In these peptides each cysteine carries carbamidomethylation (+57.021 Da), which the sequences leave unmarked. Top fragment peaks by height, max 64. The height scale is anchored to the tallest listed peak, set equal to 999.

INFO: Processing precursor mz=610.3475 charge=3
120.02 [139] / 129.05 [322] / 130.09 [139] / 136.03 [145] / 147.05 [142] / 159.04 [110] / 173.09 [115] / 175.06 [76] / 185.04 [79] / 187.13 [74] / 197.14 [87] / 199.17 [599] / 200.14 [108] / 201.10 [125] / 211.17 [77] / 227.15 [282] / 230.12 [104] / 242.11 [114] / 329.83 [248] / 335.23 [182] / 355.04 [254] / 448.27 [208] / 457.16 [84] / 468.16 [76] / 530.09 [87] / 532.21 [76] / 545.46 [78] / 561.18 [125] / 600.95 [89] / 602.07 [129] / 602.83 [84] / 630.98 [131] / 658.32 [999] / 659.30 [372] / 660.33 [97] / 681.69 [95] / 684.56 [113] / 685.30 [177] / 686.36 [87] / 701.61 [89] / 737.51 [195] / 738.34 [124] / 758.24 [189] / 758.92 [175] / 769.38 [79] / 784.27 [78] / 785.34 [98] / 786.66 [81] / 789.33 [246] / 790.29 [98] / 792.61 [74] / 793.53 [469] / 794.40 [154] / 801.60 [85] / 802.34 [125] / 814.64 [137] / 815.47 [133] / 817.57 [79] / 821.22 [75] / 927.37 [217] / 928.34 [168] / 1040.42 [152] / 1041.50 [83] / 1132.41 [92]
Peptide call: LLQLTKDDIMPLLGMK (confident, 99%)
Mods: none | Elemental formula: C82H145N19O23S2 | Monoisotopic mass: 1828.0202 Da | Precursor mass error: +0.2 ppm | From protein: Polycomb protein Sfmbt (Sfmbt, Q9VK33) | Neutral mass: 1828.021 Da
Fragment matches: 147.05: y1, 335.23: y3, 448.27: y4, 561.18: y5, 658.32: y6, 329.83: y6^2, 789.33: y7, 1132.41: y10, 630.98: y11^2, 681.69: y12^2, 802.34: y14^2, 227.15: b2, 355.04: b3, 468.16: b4, 927.37: b8, 1040.42: b9, 129.05: y1-18, 199.17: a2, 784.27: a7, 659.30: y6 M+1, 790.29: y7 M+1, 1041.50: b9 M+1

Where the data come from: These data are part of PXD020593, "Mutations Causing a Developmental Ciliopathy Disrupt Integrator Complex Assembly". Organisms in this study: Drosophila melanogaster and Homo sapiens. Recorded for this sample: strain: S2. Digestion enzyme: trypsin. MS instrument: Orbitrap Fusion. Expect fragment mass errors of up to 0.5 m/z.